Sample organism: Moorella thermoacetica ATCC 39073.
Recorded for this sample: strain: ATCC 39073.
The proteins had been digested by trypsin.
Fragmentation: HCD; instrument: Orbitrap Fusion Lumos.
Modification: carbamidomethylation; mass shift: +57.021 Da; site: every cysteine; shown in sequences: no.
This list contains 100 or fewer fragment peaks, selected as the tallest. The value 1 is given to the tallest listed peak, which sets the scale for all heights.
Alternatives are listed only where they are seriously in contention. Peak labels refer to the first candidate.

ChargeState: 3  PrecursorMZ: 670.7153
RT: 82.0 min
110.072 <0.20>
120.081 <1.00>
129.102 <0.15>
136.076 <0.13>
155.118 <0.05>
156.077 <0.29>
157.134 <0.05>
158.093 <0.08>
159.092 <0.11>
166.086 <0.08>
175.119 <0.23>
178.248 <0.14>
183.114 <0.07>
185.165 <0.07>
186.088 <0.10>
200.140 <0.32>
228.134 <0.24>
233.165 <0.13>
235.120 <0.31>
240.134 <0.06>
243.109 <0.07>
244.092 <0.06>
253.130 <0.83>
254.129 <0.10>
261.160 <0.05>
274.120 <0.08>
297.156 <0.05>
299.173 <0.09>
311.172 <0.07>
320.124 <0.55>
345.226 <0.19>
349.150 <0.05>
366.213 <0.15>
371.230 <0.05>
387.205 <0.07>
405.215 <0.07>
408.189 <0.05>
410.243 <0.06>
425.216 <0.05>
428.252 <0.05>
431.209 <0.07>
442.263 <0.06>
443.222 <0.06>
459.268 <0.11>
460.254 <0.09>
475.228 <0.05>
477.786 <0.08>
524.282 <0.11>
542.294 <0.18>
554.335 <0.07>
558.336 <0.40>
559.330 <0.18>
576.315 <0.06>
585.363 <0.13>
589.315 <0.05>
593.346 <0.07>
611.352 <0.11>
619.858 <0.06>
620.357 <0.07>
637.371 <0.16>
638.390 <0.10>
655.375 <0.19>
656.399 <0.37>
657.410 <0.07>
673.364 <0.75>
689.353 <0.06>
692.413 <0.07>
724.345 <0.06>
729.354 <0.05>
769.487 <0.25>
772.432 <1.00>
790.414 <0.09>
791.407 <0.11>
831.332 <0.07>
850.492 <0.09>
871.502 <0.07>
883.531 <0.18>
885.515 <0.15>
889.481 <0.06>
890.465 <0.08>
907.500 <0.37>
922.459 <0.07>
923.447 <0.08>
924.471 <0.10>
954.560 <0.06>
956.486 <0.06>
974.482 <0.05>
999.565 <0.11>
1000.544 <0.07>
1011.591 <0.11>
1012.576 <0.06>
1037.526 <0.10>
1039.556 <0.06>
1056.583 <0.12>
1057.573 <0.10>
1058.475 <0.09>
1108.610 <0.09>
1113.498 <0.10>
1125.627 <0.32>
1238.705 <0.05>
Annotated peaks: y1 +R 175.119 | y3 +GL 345.226 | y4 +N 459.268 | y5 +V 558.336 | y6 +D 673.364 | y7 +V 772.432 | y8 +I 885.515 | y9 +N 999.565 | y10 +G 1056.583 | b3 +KLE 371.230 | b5 +TL 585.363 | b6 +A 656.399 | b7 +L 769.487 | b8 +N 883.531 | b8²⁺ 442.263 | b9 +A 954.560 | b9²⁺ 477.786 | b10 +G 1011.591 | b11 +N 1125.627 | b12 +I 1238.705 | b12²⁺ 619.858 | y1-NH3 158.093 | y10-NH3 1039.556 | b6-H2O 638.390 | b11-NH3 1108.610 | b12-NH3²⁺ 611.352 | int NAG 243.109 | int ALN 299.173 | b12²⁺ iso1 620.357
Best hit: KLETLALNAGNIVDVNGLR
Confidence: 99%
Chemical formula: C87H152N26O28; Matched intensity: 37%; Neutral mass: 2009.124 Da